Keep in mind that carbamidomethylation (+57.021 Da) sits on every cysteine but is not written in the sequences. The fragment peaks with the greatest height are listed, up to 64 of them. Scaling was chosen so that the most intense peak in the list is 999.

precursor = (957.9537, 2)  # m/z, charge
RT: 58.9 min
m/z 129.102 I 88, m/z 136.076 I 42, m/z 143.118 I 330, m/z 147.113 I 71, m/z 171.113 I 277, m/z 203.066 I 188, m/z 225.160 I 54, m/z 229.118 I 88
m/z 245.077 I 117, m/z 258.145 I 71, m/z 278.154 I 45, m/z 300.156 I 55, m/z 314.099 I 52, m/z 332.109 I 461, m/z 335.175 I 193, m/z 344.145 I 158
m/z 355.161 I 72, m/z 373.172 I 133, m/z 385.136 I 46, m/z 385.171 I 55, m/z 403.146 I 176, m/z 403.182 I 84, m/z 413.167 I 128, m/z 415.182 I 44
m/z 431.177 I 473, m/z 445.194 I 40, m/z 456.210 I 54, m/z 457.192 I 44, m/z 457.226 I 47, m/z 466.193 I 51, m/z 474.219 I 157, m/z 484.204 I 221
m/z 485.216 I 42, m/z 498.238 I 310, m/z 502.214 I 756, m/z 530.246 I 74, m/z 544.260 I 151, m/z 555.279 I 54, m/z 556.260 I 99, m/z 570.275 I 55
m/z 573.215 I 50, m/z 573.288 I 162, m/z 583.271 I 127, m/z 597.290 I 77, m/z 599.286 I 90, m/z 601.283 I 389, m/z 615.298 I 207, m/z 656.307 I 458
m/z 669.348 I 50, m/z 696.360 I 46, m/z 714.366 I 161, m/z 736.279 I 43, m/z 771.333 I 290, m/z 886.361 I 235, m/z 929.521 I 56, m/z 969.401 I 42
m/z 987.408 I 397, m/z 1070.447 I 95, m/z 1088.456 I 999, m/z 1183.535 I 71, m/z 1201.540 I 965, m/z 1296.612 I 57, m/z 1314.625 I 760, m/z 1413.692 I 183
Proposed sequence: AVSDEVIITTDDGTYGMK
Est. probability: 99%
Other candidates: none
Modified residues: none
Formula: C81H131N19O32S
Theoretical neutral mass: 1913.8928 Da
Precursor error: +0.0 ppm
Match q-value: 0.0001
Protein: Sulfide/dihydroorotate dehydrogenase-like FAD/NAD-binding protein (GQ588_06905, A0A857DI46)
Location: 147-164
Explained peaks:
y1	147.113
y2	278.154
y3	335.175
y4	498.238
y5	599.286
y6	656.307
y7	771.333
y8	886.361
y9	987.408
y10	1088.456
y11	1201.540
y12	1314.625
y13	1413.692
b2	171.113
b3	258.145
b4	373.172
b5	502.214
b6	601.283
b7	714.366
y1-H2O	129.102
y9-H2O	969.401
y10-H2O	1070.447
y11-H2O	1183.535
y12-H2O	1296.612
b4-H2O	355.161
b5-H2O	484.204
b6-H2O	583.271
b7-H2O	696.360
a2	143.118
a5	474.219
a6	573.288
internal SD	203.066
internal EV	229.118
internal DE	245.077
internal SDE-H2O	314.099
internal SDE	332.109
internal DEV	344.145
internal VSDE	431.177
internal DEVI	457.226
imm(Y)	136.076

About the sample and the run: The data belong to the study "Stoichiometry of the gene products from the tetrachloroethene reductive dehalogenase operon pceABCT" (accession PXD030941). The sample was taken from Dehalobacter restrictus. The peptides come from proteins digested with trypsin. These are HCD spectra acquired on Orbitrap Exploris 480.